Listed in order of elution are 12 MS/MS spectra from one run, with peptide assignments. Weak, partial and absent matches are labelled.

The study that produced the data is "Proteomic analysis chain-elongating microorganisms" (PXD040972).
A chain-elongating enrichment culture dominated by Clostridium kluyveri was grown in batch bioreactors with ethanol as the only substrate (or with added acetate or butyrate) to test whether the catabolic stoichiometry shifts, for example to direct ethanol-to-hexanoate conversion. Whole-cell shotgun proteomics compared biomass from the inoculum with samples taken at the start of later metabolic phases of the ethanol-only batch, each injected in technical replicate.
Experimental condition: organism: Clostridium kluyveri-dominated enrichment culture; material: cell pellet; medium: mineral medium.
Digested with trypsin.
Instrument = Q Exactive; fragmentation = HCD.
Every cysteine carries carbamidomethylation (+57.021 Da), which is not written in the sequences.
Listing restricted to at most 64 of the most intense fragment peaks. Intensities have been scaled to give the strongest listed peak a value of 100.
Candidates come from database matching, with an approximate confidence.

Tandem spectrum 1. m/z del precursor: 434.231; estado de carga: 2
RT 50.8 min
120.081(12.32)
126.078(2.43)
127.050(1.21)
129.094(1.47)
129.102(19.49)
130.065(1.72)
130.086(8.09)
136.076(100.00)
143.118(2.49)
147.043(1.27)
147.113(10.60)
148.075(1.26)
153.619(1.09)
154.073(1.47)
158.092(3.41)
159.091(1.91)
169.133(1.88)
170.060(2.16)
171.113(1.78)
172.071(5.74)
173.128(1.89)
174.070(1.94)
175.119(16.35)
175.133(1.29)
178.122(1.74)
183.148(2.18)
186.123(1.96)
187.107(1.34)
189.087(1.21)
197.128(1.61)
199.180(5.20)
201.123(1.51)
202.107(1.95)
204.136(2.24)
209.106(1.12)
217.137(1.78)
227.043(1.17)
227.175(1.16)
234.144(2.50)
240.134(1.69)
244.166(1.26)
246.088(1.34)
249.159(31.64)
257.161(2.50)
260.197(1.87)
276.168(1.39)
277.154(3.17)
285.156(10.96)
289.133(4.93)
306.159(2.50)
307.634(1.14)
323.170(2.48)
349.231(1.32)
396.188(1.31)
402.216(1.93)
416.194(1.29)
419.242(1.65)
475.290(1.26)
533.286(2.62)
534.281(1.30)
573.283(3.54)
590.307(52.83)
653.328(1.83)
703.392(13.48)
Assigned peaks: 136.076 Imm-Y; 143.118 LG-CO internal; 158.092 y1-NH3; 171.113 LG internal; 172.071 GN internal; 175.119 y1; 249.159 a2; 277.154 b2; 285.156 LGN internal; 289.133 y2-NH3; 306.159 y2; 402.216 y3-NH3; 416.194 GNLM internal; 419.242 y3; 533.286 y4; 573.283 y5-NH3; 590.307 y5; 703.392 y6
Match: YLGNLMR with an M+1 precursor (firm)
Precursor neutral mass: 866.447 Da (M+1 peak)
Stretches of unproven order: none

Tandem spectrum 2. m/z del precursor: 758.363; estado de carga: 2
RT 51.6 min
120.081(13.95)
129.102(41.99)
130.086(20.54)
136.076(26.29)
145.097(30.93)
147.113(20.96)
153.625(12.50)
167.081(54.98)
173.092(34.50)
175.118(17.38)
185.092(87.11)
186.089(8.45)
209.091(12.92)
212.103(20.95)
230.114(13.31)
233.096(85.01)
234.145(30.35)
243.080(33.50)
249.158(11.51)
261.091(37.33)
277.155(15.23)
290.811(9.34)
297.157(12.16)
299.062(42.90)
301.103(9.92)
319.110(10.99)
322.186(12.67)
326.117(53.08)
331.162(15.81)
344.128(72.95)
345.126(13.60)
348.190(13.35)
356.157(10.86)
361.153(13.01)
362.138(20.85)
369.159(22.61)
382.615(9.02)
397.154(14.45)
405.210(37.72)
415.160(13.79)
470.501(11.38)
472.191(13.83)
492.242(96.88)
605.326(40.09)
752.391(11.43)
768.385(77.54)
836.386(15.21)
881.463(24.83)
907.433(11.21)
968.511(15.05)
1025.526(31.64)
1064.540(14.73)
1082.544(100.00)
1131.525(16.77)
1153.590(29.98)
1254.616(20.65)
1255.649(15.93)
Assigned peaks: 129.102 y1-H2O; 130.086 y1-NH3; 136.076 Imm-Y; 145.097 TA-CO internal; 147.113 y1; 173.092 TA internal; 186.089 AGG internal; 212.103 TAG-H2O internal; 230.114 TAG internal; 233.096 a2; 234.145 y2; 243.080 b2-H2O; 249.158 IY-CO internal; 261.091 b2; 277.155 IY internal; 331.162 y3-NH3; 344.128 b3-H2O; 348.190 y3; 361.153 MTAG internal; 362.138 b3; 405.210 y4; 415.160 b4-H2O; 472.191 b5-H2O; 492.242 y5; 605.326 y6; 768.385 y7; 881.463 y8; 968.511 y9; 1025.526 y10; 1064.540 y11-H2O; 1082.544 y11; 1153.590 y12; 1254.616 y13
Match: EMTAGGSIYLSGNSK with an M+1 precursor (firm)
Precursor neutral mass: 1514.711 Da (M+1 peak)
Stretches of unproven order: E1-M2

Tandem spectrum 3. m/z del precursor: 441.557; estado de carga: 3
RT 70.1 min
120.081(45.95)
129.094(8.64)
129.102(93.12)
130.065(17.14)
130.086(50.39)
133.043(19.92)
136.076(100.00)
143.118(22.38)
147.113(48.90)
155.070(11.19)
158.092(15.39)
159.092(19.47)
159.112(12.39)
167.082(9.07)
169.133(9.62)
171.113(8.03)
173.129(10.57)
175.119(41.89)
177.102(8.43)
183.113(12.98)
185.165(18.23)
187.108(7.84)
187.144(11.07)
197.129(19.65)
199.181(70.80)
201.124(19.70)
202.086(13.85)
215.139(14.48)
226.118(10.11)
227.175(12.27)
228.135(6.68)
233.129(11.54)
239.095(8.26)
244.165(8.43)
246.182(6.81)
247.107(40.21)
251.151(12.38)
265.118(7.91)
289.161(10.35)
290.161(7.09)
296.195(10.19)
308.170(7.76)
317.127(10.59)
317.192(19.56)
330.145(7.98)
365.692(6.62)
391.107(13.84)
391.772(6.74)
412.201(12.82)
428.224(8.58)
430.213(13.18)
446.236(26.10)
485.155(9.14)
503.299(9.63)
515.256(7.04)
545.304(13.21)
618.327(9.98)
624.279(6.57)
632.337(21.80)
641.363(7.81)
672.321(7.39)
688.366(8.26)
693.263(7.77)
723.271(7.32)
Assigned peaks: 136.076 Imm-Y; 158.092 y1-NH3; 175.119 y1; 317.127 b3; 317.192 y3; 412.201 b4-H2O; 428.224 y4-H2O; 430.213 b4; 446.236 y4; 545.304 y5; 632.337 y6; 672.321 b6-H2O
Match: QMGLPYSVEAAR with an M+1 precursor (firm)
Precursor neutral mass: 1321.649 Da (M+1 peak)
Stretches of unproven order: Q1-G3, P5-Y6

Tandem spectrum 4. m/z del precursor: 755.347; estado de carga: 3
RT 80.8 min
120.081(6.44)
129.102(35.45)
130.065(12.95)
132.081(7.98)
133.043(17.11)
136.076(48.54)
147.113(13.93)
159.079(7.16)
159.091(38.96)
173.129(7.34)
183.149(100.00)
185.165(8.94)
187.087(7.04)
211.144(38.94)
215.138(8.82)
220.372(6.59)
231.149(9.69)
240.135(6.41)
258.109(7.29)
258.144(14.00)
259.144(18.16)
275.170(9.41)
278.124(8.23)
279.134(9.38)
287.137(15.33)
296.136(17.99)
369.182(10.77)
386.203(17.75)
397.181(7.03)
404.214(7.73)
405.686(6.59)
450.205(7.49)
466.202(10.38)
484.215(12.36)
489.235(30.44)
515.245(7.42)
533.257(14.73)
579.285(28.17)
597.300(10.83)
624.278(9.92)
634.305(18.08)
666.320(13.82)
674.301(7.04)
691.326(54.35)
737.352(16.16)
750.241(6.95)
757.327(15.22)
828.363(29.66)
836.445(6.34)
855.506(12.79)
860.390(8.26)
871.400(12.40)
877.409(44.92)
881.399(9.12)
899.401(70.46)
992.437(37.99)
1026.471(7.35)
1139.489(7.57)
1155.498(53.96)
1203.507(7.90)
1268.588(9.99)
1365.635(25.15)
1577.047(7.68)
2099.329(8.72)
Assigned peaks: 129.102 y1-H2O; 133.043 Imm-C(cam); 136.076 Imm-Y; 147.113 y1; 159.079 b2; 159.091 Imm-W; 183.149 PI-CO internal; 211.144 PI internal; 240.135 AAP internal; 258.109 EQ internal; 258.144 y2-NH3; 275.170 y2; 278.124 b3-H2O; 296.136 b3; 386.203 y3-H2O; 397.181 b4; 404.214 y3; 405.686 b8-H2O²⁺; 450.205 b9²⁺; 466.202 b5-H2O; 484.215 b5; 489.235 PIYD internal; 515.245 y4-H2O; 533.257 y4; 579.285 b6-H2O; 597.300 b6; 634.305 y5; 674.301 y6-NH3; 691.326 y6; 757.327 b7; 828.363 b8; 860.390 y7-NH3; 877.409 y7; 881.399 b9-H2O; 899.401 b9; 992.437 y8; 1155.498 y9; 1268.588 y10; 1365.635 y11
Match: SAHTSLCAAPIYDWGTEEQK (firm)
Precursor neutral mass: 2263.019 Da
Stretches of unproven order: S1-A2

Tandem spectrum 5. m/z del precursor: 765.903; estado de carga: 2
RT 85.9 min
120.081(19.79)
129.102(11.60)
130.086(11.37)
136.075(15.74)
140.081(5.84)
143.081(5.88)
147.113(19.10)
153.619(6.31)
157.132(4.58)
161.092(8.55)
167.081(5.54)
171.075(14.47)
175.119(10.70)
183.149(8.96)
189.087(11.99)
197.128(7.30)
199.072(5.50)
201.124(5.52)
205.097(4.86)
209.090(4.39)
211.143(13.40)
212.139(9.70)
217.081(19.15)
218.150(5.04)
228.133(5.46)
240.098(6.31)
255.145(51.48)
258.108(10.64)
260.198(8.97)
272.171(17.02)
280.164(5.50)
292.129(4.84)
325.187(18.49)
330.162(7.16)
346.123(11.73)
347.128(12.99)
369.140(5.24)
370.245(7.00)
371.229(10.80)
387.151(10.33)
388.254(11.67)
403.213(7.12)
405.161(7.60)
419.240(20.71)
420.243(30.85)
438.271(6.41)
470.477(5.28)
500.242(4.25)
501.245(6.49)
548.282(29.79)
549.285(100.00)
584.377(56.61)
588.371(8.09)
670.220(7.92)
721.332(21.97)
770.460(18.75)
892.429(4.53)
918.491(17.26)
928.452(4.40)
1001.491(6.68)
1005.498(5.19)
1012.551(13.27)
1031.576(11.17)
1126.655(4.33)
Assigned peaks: 129.102 y1-H2O; 130.086 y1-NH3; 147.113 y1; 161.092 a2; 171.075 b2-H2O; 189.087 b2; 258.108 b3-H2O; 260.198 y2; 325.187 PVQ internal; 370.245 y3-H2O; 371.229 y3-NH3; 387.151 b4-H2O; 388.254 y3; 405.161 b4; 438.271 PVQL internal; 500.242 b5-H2O; 501.245 b5-H2O 13C; 584.377 y5; 770.460 y6; 1012.551 y8
Match: STSELNQWPVQLK with an M+1 precursor (firm)
Precursor neutral mass: 1529.791 Da (M+1 peak)
Stretches of unproven order: S1-T2, S3-E4, N6-Q7, P9-V10

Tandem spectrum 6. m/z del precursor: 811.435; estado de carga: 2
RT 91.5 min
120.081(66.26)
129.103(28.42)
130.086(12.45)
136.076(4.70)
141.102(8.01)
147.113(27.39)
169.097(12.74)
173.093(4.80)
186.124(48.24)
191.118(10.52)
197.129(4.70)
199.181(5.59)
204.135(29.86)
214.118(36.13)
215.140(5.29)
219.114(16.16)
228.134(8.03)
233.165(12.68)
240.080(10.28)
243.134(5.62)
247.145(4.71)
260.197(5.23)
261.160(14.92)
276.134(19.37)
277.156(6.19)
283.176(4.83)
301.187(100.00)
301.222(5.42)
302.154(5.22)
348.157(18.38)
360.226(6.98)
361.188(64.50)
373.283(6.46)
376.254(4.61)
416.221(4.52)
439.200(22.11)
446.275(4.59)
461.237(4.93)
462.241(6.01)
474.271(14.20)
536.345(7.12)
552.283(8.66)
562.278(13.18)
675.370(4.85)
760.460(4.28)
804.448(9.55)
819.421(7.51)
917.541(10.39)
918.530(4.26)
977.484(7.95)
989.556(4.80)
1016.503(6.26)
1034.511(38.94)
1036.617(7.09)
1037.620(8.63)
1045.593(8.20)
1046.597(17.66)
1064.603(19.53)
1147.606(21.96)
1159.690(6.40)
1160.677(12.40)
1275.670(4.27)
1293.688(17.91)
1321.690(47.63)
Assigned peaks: 120.081 Imm-F; 129.103 y1-H2O; 130.086 y1-NH3; 147.113 y1; 186.124 a2; 214.118 b2; 228.134 IGG internal; 360.226 y3; 361.188 b3; 446.275 a4; 474.271 b4; 562.278 y5; 675.370 y6; 819.421 y8; 977.484 y10; 1016.503 y11-H2O; 1034.511 y11; 1147.606 y12
Match: NVFLIGGTGSISDNVK with an M+1 precursor (firm)
Precursor neutral mass: 1620.855 Da (M+1 peak)
Stretches of unproven order: N1-V2, G7-T8, G9-S10, S12-D13, N14-V15

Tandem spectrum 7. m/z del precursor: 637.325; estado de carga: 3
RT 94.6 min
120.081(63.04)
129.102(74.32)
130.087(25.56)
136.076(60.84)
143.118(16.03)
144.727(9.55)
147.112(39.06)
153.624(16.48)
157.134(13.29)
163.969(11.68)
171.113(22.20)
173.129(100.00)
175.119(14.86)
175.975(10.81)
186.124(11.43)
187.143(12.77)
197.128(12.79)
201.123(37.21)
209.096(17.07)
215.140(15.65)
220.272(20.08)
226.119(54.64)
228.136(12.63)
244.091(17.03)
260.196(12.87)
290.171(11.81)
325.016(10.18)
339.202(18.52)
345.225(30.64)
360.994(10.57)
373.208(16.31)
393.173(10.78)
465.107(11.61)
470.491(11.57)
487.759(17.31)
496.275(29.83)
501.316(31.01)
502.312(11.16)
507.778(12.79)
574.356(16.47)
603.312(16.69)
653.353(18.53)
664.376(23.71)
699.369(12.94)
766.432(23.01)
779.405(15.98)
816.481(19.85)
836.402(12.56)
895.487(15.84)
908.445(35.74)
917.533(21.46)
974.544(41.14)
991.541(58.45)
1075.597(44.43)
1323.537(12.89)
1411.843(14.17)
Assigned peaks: 120.081 Imm-F; 136.076 Imm-Y; 175.119 y1; 345.225 y3; 501.316 y5; 664.376 y6; 699.369 b6; 779.405 y7; 908.445 y8
Match: KILDDNFGVEDYGVGIR (good)
Precursor neutral mass: 1908.953 Da
Stretches of unproven order: K1-N6, F7-V9, G13-V14, G15-I16

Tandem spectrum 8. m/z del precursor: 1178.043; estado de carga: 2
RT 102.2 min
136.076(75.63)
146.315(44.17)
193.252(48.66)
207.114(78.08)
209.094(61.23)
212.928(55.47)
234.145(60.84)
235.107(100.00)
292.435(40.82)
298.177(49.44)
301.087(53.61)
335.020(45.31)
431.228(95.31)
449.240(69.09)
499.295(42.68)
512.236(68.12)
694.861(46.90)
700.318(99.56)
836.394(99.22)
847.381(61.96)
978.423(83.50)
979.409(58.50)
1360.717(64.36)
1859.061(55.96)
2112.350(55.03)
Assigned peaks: 136.076 Imm-Y; 207.114 a2; 234.145 y2; 235.107 b2; 431.228 b4-H2O; 449.240 b4; 512.236 y4; 700.318 y6; 847.381 y7; 978.423 y8
Match: AYLTITNNTN[Deamidated]GNVMFSTYDSK (tentative) / AYLTITNN[Deamidated]TNGNVMFSTYDSK (speculative) / AYLTITN[Deamidated]NTNGNVMFSTYDSK (speculative) / AYLTITNNTNGN[Deamidated]VMFSTYDSK (speculative)
Precursor neutral mass: 2354.071 Da

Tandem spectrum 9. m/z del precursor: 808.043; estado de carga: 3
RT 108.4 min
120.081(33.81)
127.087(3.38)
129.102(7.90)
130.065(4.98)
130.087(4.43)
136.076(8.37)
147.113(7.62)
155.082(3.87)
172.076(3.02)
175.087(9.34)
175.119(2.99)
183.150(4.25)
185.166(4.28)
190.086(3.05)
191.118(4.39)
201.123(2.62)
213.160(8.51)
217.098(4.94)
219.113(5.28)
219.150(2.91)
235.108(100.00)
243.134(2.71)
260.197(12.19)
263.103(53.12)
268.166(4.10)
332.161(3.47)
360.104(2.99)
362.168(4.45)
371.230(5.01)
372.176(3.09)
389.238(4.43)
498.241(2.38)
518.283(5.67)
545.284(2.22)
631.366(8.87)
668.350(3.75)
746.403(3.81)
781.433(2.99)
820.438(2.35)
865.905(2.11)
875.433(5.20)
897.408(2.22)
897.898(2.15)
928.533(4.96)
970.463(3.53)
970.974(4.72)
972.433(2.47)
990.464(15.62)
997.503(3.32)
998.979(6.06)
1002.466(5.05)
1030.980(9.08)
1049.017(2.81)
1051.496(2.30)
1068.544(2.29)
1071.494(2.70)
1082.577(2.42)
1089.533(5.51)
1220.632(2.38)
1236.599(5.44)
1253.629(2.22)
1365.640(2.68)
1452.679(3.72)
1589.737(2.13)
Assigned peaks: 120.081 Imm-F; 127.087 GP-CO internal; 129.102 y1-H2O; 130.087 y1-NH3; 147.113 y1; 155.082 GP internal; 235.108 a2; 243.134 LE internal; 260.197 y2; 263.103 b2; 268.166 GPL internal; 360.104 DED internal; 362.168 b3; 371.230 y3-H2O; 372.176 LEE internal; 389.238 y3; 498.241 b5-H2O; 518.283 y4; 631.366 y5; 875.433 y7; 990.464 y8
Match: DFVGPLGMHSEFLDEDLEELK with an M+2 precursor (good)
Precursor neutral mass: 2421.107 Da (M+2 peak)
Stretches of unproven order: D1-F2, G4-L13, E15-D16

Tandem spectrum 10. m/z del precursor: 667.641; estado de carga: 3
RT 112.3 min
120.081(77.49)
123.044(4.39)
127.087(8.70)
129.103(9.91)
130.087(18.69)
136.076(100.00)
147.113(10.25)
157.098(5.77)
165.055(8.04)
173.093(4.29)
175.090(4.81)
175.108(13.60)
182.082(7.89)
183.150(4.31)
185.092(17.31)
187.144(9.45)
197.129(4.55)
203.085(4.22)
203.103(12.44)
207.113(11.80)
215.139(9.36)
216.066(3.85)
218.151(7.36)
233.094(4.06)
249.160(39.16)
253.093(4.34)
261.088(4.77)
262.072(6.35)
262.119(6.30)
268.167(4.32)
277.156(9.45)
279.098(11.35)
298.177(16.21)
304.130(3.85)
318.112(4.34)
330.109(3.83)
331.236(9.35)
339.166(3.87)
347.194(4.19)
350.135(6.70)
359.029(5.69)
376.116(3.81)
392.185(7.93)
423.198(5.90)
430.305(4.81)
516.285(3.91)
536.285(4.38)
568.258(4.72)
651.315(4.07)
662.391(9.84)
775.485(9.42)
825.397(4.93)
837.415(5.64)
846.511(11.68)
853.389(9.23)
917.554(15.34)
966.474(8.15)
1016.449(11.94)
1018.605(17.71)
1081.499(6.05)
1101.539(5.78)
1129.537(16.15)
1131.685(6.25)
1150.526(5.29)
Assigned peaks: 120.081 Imm-F; 136.076 Imm-Y; 175.090 AM-CO internal; 182.082 y1; 203.085 AM internal; 249.160 a2; 253.093 HD internal; 262.119 FN internal; 277.156 b2; 279.098 y2-NH3; 318.112 DAM internal; 350.135 YDA internal; 392.185 b3; 423.198 LHDG internal; 853.389 b15²⁺; 1016.449 b9; 1101.539 a10; 1129.537 b10
Match: IYDAMLHDGLIDSFNNY (fair)
Precursor neutral mass: 1999.901 Da

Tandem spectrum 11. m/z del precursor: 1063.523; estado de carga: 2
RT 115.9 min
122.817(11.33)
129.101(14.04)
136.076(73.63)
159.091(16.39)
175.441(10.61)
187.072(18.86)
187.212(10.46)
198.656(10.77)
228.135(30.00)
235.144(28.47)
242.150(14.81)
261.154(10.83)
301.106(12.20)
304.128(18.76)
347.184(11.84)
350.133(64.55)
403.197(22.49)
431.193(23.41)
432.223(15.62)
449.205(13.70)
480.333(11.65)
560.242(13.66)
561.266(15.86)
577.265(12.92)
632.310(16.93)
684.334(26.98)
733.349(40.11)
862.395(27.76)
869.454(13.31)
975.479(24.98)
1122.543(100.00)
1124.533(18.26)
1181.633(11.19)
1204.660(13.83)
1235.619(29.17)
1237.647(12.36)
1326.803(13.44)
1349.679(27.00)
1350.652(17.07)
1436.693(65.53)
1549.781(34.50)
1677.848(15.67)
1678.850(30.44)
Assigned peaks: 136.076 Imm-Y; 187.072 b2; 228.135 VQ internal; 242.150 QI internal; 350.133 b3; 431.193 b4-H2O; 432.223 y3; 449.205 b4; 560.242 b5-NH3; 561.266 y4; 577.265 b5; 632.310 y5; 733.349 y6; 862.395 y7; 975.479 y8; 1122.543 y9; 1235.619 y10; 1349.679 y11; 1436.693 y12; 1549.781 y13; 1677.848 y14; 1678.850 y14 13C
Match: EGYVQISNIFLETAENE[Methyl]R (fair) / EGYVQISNIFLETAENER[Methyl] (speculative)
Precursor neutral mass: 2125.031 Da

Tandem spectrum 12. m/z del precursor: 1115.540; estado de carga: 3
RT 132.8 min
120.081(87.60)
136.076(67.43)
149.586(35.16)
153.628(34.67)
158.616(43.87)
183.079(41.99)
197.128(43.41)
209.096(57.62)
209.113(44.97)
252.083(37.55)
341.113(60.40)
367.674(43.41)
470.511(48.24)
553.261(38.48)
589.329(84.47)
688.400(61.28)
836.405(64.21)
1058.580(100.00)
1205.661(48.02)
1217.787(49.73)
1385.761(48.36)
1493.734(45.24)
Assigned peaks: 120.081 Imm-F; 136.076 Imm-Y; 341.113 b4-NH3; 589.329 y7; 688.400 y8; 1058.580 y12; 1205.661 y13; 1493.734 y30²⁺
Match: ENGGLDFTNIYVAAGGSTQDQFADALVASAAAAK with an M+1 precursor (speculative) / EN[Deamidated]GGLDFTNIYVAAGGSTQDQFADALVASAAAAK (speculative)
Precursor neutral mass: 3343.598 Da (M+1 peak)